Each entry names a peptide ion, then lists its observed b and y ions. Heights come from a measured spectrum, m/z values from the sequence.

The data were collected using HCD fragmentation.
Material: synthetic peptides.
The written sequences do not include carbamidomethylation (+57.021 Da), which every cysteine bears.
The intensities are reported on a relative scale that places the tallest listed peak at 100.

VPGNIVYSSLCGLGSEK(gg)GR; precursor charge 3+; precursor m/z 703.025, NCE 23
175.119 3 (y1)
197.128 3 (b2)
232.140 8 (y2)
345.680 4 (y5²⁺)
368.193 3 (b4)
374.191 15 (y6²⁺)
430.733 8 (y7²⁺)
459.244 18 (y8²⁺)
474.278 10 (y3)
481.277 12 (b5)
539.259 28 (y9²⁺)
580.345 12 (b6)
595.801 12 (y10²⁺)
603.321 12 (y4)
639.317 3 (y11²⁺)
682.833 6 (y12²⁺)
690.353 28 (y5)
743.409 9 (b7)
747.374 100 (y6)
764.365 12 (y13²⁺)
813.899 17 (y14²⁺)
830.441 3 (b8)
860.458 10 (y7)
870.441 5 (y15²⁺)
917.473 43 (b9)
938.467 2 (b17²⁺)
955.973 9 (y17²⁺)
1004.499 6 (y18²⁺)
1030.557 15 (b10)
1077.511 17 (y9)
1190.587 6 (b11)
1247.609 22 (b12)
1277.627 1 (y11)
1360.693 3 (b13)

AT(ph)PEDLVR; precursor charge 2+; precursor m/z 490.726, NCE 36
175.119 31 (y1)
253.058 6 (b2)
274.187 8 (y2)
316.174 1 (y5²⁺)
364.701 40 (y6²⁺)
387.271 37 (y3)
455.208 6 (y7²⁺)
502.298 52 (y4)
631.341 100 (y5)
728.394 73 (y6)

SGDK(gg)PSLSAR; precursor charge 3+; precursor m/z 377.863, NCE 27
145.061 13 (b2)
167.098 4 (y3²⁺)
175.119 18 (y1)
223.640 2 (y4²⁺)
246.156 11 (y2)
251.616 4 (b4²⁺)
260.088 11 (b3)
300.143 3 (b5²⁺)
315.682 18 (y6²⁺)
333.188 100 (y3)
343.659 1 (b6²⁺)
436.751 5 (y7²⁺)
446.272 43 (y4)
494.265 2 (y8²⁺)
502.226 27 (b4)
533.304 57 (y5)
599.278 2 (b5)
630.357 46 (y6)
686.310 14 (b6)

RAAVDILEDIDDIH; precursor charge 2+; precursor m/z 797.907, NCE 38
156.077 100 (y1)
228.146 1 (b2)
269.161 14 (y2)
384.188 3 (y3)
398.251 3 (b4)
499.215 2 (y4)
513.278 31 (b5)
612.299 1 (y5)
626.362 11 (b6)
739.446 6 (b7)
868.489 6 (b8)
983.516 21 (b9)
1211.627 7 (b11)
1326.654 38 (b12)
1439.738 2 (b13)